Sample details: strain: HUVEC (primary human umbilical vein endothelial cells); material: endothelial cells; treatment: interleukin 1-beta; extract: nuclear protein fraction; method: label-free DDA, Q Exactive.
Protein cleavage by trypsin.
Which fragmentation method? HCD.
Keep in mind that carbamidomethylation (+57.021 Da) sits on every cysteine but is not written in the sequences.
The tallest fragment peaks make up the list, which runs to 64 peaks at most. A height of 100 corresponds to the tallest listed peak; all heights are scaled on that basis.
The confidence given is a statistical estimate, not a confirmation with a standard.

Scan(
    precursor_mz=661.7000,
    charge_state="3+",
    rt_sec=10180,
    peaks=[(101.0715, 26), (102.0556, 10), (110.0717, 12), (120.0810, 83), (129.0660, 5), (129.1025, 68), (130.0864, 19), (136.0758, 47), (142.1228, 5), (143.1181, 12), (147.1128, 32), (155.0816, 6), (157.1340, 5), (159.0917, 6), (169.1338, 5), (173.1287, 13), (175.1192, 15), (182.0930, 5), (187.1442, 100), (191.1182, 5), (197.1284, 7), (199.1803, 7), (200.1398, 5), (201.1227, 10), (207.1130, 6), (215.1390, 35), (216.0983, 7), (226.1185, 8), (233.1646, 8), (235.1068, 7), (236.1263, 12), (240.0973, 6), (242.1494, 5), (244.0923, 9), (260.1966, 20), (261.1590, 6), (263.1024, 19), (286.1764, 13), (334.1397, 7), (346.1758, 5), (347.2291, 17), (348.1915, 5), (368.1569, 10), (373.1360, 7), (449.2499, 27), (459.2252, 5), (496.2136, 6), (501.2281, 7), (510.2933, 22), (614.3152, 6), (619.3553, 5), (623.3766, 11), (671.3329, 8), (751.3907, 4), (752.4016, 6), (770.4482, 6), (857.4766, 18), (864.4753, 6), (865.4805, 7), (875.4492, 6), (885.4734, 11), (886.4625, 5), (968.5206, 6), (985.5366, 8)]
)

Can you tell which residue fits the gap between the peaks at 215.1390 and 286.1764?
Here the gap is 71.0374, a match for alanine (A) with its residue mass of 71.0371.

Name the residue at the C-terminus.
Lysine, written K.

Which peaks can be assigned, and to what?
147.1128: y1; 260.1966: y2; 347.2291: y3; 510.2933: y4; 623.3766: y5; 770.4482: y6; 857.4766: y7; 985.5366: y8; 215.1390: b2; 286.1764: b3; 885.4734: b8; 129.1025: y1-H2O; 130.0864: y1-NH3; 197.1284: b2-H2O; 187.1442: a2; 173.1287: internal SL-CO; 201.1227: internal SL; 207.1130: internal SF-CO; 216.0983: internal QS; 233.1646: internal FI-CO; 235.1068: internal SF; 242.1494: internal IQ; 244.0923: internal NE; 261.1590: internal FI; 348.1915: internal SFI; 373.1360: internal NEE; 501.2281: internal KNEE; 101.0715: immonium Q; 102.0556: immonium E; 120.0810: immonium F; 136.0758: immonium Y

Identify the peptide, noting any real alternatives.
TLAVKNEEIQSFIYSLK
Posterior probability: 99%